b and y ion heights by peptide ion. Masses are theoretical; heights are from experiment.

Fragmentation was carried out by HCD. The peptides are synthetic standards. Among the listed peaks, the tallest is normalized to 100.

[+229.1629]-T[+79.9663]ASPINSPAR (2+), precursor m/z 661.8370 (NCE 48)
175.119 100 y1
246.156 6 y2
343.209 44 y3
377.714 2 y7^2
411.184 9 b1
430.241 28 y4
482.221 5 b2
544.284 24 y5
569.253 9 b3
657.368 12 y6
754.421 38 y7
841.453 17 y8
912.490 18 y9

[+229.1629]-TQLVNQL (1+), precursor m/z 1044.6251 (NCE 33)
260.160 3 y2
331.218 34 b1
374.203 3 y3
459.276 95 b2
572.361 100 b3
671.429 53 b4
785.472 21 b5
913.530 7 b6

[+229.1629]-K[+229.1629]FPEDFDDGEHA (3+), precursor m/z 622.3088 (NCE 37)
227.114 74 y2
294.218 20 b1^2
356.156 3 y3
367.752 24 b2^2
413.178 11 y4
416.278 2 b3^2
480.800 18 b4^2
528.205 6 y5
538.313 100 b5^2
587.428 14 b1
611.847 9 b6^2
643.232 1 y6
669.361 40 b7^2
726.874 49 b8^2
734.497 7 b2
755.385 42 b9^2
790.300 3 y7
819.906 24 b10^2
905.327 2 y8
960.592 1 b4
1075.619 2 b5
1131.422 2 y10

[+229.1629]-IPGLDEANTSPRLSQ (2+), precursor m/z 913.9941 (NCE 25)
343.254 100 b1
440.307 1 b2
497.328 1 b3
600.346 3 y5
610.413 2 b4
687.378 2 y6
725.440 11 b5
740.901 3 b12^2
742.871 31 y14^2
788.426 2 y7
797.444 1 b13^2
840.960 4 b14^2
854.482 3 b6
902.469 2 y8
925.519 1 b7
973.506 4 y9
1102.549 9 y10
1217.576 2 y11
1227.642 2 b10
1484.734 37 y14

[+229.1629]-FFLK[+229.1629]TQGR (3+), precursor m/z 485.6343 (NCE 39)
175.119 61 y1
232.140 15 y2
360.199 10 y3
377.239 42 b1
409.756 11 y5^2
461.247 20 y4
466.298 20 y6^2
497.828 100 b4^2
524.307 45 b2
539.832 56 y7^2
548.352 35 b5^2
612.381 27 b6^2
637.391 15 b3
640.892 39 b7^2
818.505 3 y5
931.589 3 y6
1078.657 3 y7

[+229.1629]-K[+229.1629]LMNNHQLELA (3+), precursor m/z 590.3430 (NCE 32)
203.139 17 y2
294.218 2 b1^2
416.280 2 b3^2
473.301 9 b4^2
530.323 65 b5^2
587.428 2 b1
598.852 100 b6^2
662.882 33 b7^2
719.424 11 b8^2
783.945 11 b9^2
1059.639 4 b5

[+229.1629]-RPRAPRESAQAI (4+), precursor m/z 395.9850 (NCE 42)
132.102 100 y1
193.639 11 b1^2
203.139 20 y2
213.813 3 b3^3
320.216 13 b3^2
321.877 19 b6^3
364.891 35 b7^3
386.271 20 b1
393.902 38 b8^3
402.235 9 y4
404.261 13 b5^2
417.581 98 b9^3
460.267 26 b10^3
482.312 7 b6^2
546.833 17 b7^2
590.349 35 b8^2
598.331 5 y11^2
625.868 43 b9^2
689.897 6 b10^2

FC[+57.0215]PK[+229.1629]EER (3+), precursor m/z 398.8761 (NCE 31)
175.119 10 y1
304.162 13 y2
308.106 5 b2
395.735 5 y4^2
433.204 2 y3
444.261 100 y5^2
524.276 10 y6^2

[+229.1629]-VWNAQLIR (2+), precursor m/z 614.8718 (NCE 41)
175.119 100 y1
288.203 9 y2
329.239 59 b1
401.287 10 y3
515.318 22 b2
529.346 7 y4
600.383 15 y5
629.361 75 b3
700.398 53 b4
714.426 20 y6
828.457 82 b5
900.505 65 y7
941.541 20 b6

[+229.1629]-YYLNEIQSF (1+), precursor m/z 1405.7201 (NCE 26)
393.234 11 b1
556.297 24 b2
669.381 33 b3
783.424 25 b4
912.466 100 b5
1013.494 4 y8
1025.551 100 b6
1153.609 82 b7
1240.641 43 b8

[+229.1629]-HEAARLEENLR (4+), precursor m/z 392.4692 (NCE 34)
175.119 43 y1
184.118 100 b1^2
248.639 45 b2^2
265.487 11 b5^3
284.158 20 b3^2
288.203 22 y2
303.182 2 b6^3
319.677 4 b4^2
346.196 12 b7^3
367.229 98 b1
389.210 26 b8^3
397.727 8 b5^2
402.246 22 y3
427.225 2 b9^3
454.269 2 b6^2
465.262 6 y7^2
496.272 8 b2
500.780 48 y8^2
518.790 13 b7^2
531.289 12 y4
536.299 77 y9^2
567.309 1 b3
583.312 11 b8^2
600.820 39 y10^2
640.333 7 b9^2
660.331 6 y5
773.415 7 y6

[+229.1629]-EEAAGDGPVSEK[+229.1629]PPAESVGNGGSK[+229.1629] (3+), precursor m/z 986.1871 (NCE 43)
359.213 49 b1
376.276 28 y1
463.308 15 y2
488.255 77 b2
520.329 17 y3
559.292 56 b3
577.351 32 y4
630.330 35 b4
664.854 12 y12^2
687.351 15 b5
691.394 15 y5
748.415 45 y6
802.378 100 b6
814.930 12 b12^2
843.483 3 y13^2
847.484 15 y7
859.399 34 b7
863.457 3 b13^2
934.516 19 y8
956.452 6 b8
1055.521 10 b9
1063.558 10 y9
1078.092 3 y18^2
1134.595 8 y10
1142.553 6 b10
1231.648 16 y11
1271.595 10 b11
1328.701 33 y12